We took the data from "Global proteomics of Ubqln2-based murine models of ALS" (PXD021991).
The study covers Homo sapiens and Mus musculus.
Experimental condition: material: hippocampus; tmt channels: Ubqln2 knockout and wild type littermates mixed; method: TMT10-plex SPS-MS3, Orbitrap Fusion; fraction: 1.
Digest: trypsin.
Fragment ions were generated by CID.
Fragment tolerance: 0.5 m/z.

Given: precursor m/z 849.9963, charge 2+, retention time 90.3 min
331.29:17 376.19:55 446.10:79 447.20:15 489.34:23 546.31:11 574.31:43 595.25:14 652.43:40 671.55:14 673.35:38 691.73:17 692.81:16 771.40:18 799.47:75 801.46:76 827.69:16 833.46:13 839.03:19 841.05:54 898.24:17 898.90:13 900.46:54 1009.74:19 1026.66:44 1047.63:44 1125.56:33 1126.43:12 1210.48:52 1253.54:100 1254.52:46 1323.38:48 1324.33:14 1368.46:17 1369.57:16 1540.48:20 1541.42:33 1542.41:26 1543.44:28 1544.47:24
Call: (+229.16)-TDGAVQVFYIK(+229.16)
Confidence: 99%
Mods: a TMT 6/10/11-plex tag on the N-terminus and a TMT 6/10/11-plex tag on K11 | Chemical formula: C74[13C]8H129N15[15N]2O21 | Bonds covered: 9 of 10 | Species: Mus musculus
Matched peaks:
376.19  y1 +K(+229.16)
489.34  y2 +I
652.43  y3 +Y
799.47  y4 +F
898.24  y5 +V
1026.66  y6 +Q
1125.56  y7 +V
1253.54  y9 +GA
1368.46  y10 +D
331.29  b1 +(+229.16)-T
446.10  b2 +D
574.31  b4 +GA
673.35  b5 +V
801.46  b6 +Q
900.46  b7 +V
1047.63  b8 +F
1210.48  b9 +Y
546.31  a4
841.05  precursor-H2O++
447.20  b2 M+1
1126.43  y7 M+1
1254.52  y9 M+1
1369.57  y10 M+1